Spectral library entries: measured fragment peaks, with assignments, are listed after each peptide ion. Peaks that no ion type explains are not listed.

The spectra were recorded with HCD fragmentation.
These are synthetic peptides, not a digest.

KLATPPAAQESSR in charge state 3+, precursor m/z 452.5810
112.087 = 4.42% "imm(R-NH3)"
141.102 = 5.43% "internal PA-CO"
158.092 = 17.63% "y1-NH3"
167.118 = 6.73% "internal PP-CO"
169.097 = 8.54% "internal PA"
175.119 = 33.84% "y1"
185.129 = 10.62% "internal LA"
195.112 = 4.98% "internal PP"
200.103 = 12.78% "internal AQ"
240.098 = 5.37% "internal QE-H2O"
240.134 = 6.84% "internal PAA"
245.124 = 14.55% "y2-NH3"
247.160 = 7.04% "b5-H2O 2+"
256.166 = 24.29% "b5 2+"
258.109 = 5.57% "internal QE"
262.151 = 16.30% "y2"
266.150 = 15.28% "internal PPA"
294.640 = 25.39% "y5-H2O 2+"
304.692 = 7.10% "b6 2+"
313.222 = 5.81% "b3"
331.173 = 6.32% "y3-H2O"
332.156 = 9.83% "y3-NH3"
337.187 = 13.07% "internal PPAA"
349.183 = 84.47% "y3"
386.277 = 8.75% "a4"
396.260 = 60.16% "b4-H2O"
414.271 = 100.00% "b4"
423.208 = 6.79% "y8 2+"
460.215 = 21.18% "y4-H2O"
461.204 = 7.99% "y4-NH3"
471.736 = 6.90% "y9 2+"
478.226 = 95.70% "y4"
493.313 = 21.24% "b5-H2O"
511.324 = 59.67% "b5"
588.273 = 14.60% "y5-H2O"
589.258 = 58.30% "y5-NH3"
606.284 = 68.95% "y5"
651.420 = 6.61% "a7"
660.298 = 8.98% "y6-NH3"
661.405 = 15.04% "b7-H2O"
677.322 = 65.62% "y6"
679.416 = 44.14% "b7"
731.332 = 12.28% "y7-NH3"
748.358 = 36.89% "y7"
828.383 = 6.62% "y8-NH3"
845.411 = 24.56% "y8"
Assignment confidence: 0.99

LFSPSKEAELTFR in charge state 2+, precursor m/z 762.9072
120.081 = 17.37% "imm(F)"
157.097 = 8.40% "internal SP-CO"
175.119 = 13.17% "y1"
185.092 = 17.86% "internal SP"
216.134 = 9.01% "internal SK"
233.165 = 47.09% "a2"
243.135 = 4.38% "internal EL"
261.160 = 43.41% "b2"
313.186 = 12.39% "internal PSK"
322.186 = 4.88% "y2"
330.178 = 6.24% "b3-H2O"
348.192 = 10.34% "b3"
400.219 = 3.76% "internal SPSK"
423.235 = 4.37% "y3"
442.233 = 4.71% "internal PSKE"
497.270 = 14.87% "y8 2+"
531.785 = 5.00% "y9-H2O 2+"
536.320 = 16.22% "y4"
540.784 = 12.12% "y9 2+"
580.315 = 4.28% "y10-H2O 2+"
589.314 = 100.00% "y10 2+"
623.825 = 18.15% "y11-H2O 2+"
632.829 = 91.53% "y11 2+"
665.362 = 12.27% "y5"
697.359 = 6.76% "y12-H2O 2+"
706.367 = 13.01% "y12 2+"
736.401 = 38.95% "y6"
753.897 = 13.98% "precursor-H2O 2+"
865.440 = 54.17% "y7"
993.541 = 24.50% "y8"
1062.547 = 3.96% "y9-H2O"
1063.555 = 4.18% "y9-NH3"
1080.575 = 31.71% "y9"
1177.618 = 58.69% "y10"
1264.649 = 37.23% "y11"
Assignment confidence: 0.99

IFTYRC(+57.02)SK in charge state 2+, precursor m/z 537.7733
112.087 = 1.24% "imm(R-NH3)"
120.081 = 50.15% "imm(F)"
129.102 = 13.95% "y1-H2O"
130.086 = 5.59% "y1-NH3"
136.076 = 3.21% "imm(Y)"
147.113 = 6.12% "y1"
221.128 = 4.77% "internal FT-CO"
233.165 = 50.24% "a2"
234.144 = 2.49% "y2"
237.123 = 2.89% "internal TY-CO"
249.123 = 3.85% "internal FT"
261.159 = 12.13% "b2"
265.117 = 1.25% "internal TY"
357.175 = 2.19% "y5 2+"
362.205 = 1.48% "b3"
394.174 = 7.73% "y3"
398.691 = 2.18% "y6-H2O 2+"
407.697 = 11.86% "y6 2+"
412.692 = 2.86% "b6-NH3 2+"
421.218 = 4.69% "internal TYR"
472.226 = 5.81% "y7-H2O 2+"
481.231 = 25.63% "y7 2+"
528.766 = 4.19% "precursor-H2O 2+"
533.250 = 4.42% "y4-NH3"
550.277 = 7.32% "y4"
568.292 = 3.35% "internal FTYR"
581.251 = 1.53% "internal TYRC(+57.02)"
681.371 = 1.45% "b5"
695.334 = 3.00% "y5-H2O"
696.315 = 5.38% "y5-NH3"
713.340 = 24.11% "y5"
796.378 = 8.55% "y6-H2O"
797.364 = 17.04% "y6-NH3"
814.387 = 100.00% "y6"
824.373 = 3.47% "b6-NH3"
900.441 = 3.40% "a7"
928.433 = 1.21% "b7"
943.444 = 10.96% "y7-H2O"
944.435 = 12.21% "y7-NH3"
961.455 = 58.94% "y7"
Assignment confidence: 0.99

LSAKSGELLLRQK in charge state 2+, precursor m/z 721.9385
129.103 = 54.41% "y1-H2O"
147.113 = 14.89% "y1"
200.140 = 24.78% "internal AK"
215.138 = 11.51% "internal EL-CO"
243.134 = 12.49% "internal EL"
254.150 = 11.92% "b3-H2O"
275.171 = 10.15% "y2"
287.171 = 9.67% "internal SAK"
400.257 = 15.64% "b4"
431.273 = 16.30% "y3"
487.291 = 15.56% "b5"
544.360 = 17.70% "y4"
586.365 = 40.65% "y10 2+"
621.880 = 61.77% "y11 2+"
648.886 = 23.62% "b12 2+"
649.391 = 26.23% "b12 2+ isotope"
657.445 = 11.99% "y5"
665.402 = 40.43% "y12 2+"
673.352 = 12.86% "b7"
712.946 = 100.00% "precursor-H2O 2+"
770.525 = 19.75% "y6"
899.550 = 12.57% "y7"
956.586 = 43.63% "y8"
1026.602 = 8.61% "y9-NH3"
1043.621 = 91.06% "y9"
1171.725 = 10.09% "y10"
Assignment confidence: 0.99